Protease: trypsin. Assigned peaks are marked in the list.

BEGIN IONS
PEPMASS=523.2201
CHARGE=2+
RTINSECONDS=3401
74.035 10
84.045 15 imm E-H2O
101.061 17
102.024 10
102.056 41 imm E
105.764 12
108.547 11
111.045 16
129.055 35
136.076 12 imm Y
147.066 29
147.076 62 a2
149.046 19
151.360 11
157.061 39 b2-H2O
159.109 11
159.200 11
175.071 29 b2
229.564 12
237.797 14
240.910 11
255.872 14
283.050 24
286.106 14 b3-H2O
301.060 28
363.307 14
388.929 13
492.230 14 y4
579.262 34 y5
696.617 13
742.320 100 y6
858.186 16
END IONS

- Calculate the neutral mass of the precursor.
  That works out to 1044.426 Da: (m/z − 1.00728) × 2.

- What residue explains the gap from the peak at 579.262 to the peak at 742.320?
  Gap of 163.058 observed, consistent with residue mass 163.063 for tyrosine (Y).

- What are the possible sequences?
  SSEYSSEEK (0.99)

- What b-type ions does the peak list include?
  b2.